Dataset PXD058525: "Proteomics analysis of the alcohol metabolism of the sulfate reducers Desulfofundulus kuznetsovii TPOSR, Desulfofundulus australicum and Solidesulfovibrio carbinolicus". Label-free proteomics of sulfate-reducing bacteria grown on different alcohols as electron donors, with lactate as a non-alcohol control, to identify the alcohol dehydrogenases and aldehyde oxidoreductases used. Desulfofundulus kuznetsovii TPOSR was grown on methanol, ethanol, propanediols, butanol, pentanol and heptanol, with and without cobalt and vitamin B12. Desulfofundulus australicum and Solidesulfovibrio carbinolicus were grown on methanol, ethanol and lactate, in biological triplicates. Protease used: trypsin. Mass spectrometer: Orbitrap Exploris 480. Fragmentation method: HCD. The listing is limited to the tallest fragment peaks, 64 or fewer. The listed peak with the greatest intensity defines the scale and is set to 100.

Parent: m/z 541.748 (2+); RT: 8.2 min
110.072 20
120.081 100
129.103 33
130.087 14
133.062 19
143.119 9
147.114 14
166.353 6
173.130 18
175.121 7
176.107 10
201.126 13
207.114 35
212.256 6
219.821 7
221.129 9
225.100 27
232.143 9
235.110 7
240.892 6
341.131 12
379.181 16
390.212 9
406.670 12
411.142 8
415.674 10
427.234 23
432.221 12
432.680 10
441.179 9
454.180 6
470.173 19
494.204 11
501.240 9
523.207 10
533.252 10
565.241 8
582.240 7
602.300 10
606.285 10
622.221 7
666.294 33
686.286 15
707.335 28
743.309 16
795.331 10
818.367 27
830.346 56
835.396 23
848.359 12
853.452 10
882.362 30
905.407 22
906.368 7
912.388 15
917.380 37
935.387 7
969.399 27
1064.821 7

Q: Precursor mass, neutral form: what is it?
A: 1081.481 Da, where the mass equals 2 times (m/z − 1.00728).

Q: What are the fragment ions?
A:
173.130,a2+
175.121,y1+
201.126,b2+
379.181,y3+
432.680,y8-H2O++
494.204,y4+
501.240,y5-CH4SO+
565.241,y5+
666.294,y6+
686.286,b7-H2O+
743.309,b8-H2O+
795.331,y7+
818.367,y8-CH4SO+
882.362,y8+
905.407,y9-CH4SO+
969.399,y9+

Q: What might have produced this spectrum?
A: {"ISSETADGM[Oxidation]R": "99%"}
Likely interfering peptide: FTQTTDQSR, charge 2, m/z 542.26; its peaks: y3+ 390.212, y5+ 606.285, y6+ 707.335, y7+ 835.396